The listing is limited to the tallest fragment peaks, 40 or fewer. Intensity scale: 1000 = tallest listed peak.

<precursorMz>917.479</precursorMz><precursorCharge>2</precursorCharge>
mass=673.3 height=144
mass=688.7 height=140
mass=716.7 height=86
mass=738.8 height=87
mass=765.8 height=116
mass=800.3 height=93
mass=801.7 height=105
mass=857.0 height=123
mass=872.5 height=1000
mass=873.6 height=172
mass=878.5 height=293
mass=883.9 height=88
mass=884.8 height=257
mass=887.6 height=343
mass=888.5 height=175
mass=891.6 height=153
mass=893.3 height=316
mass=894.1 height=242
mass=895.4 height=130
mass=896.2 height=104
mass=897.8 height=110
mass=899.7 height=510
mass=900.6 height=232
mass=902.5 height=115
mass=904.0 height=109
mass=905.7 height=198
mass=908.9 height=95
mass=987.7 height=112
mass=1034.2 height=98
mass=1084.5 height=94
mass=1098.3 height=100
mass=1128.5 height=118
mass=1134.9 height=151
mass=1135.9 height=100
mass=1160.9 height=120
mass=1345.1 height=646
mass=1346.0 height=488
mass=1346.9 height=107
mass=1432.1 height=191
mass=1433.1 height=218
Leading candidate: TDSVSPIFDAIADELLK
Posterior probability: 99%
Bond coverage: 7 of 16 | Neutral mass: 1832.943 Da
Peaks accounted for:
872.5 y8
1345.1 y12
1346.0 y12 M+1
1432.1 y13
873.6 y8 M+1
1134.9 y10
673.3 y12(2+)
688.7 y6
987.7 y9
801.7 y7
1135.9 y10 M+1
908.9 precursor-H2O(2+)
716.7 y13(2+)

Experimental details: The sample comes from Selaginella moellendorffii. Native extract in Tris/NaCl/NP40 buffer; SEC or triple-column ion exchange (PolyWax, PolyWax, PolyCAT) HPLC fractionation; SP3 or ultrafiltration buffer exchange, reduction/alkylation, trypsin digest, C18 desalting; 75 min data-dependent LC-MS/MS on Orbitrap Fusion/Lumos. Conditions of this sample: run type: fraction series; material: green tissue; extract: native protein extract, size exclusion chromatography; fraction: SEC fraction 20. For digestion, trypsin was used. Instrument for these spectra: Orbitrap Fusion Lumos. MS2 resolution: low (0.5 m/z tolerance).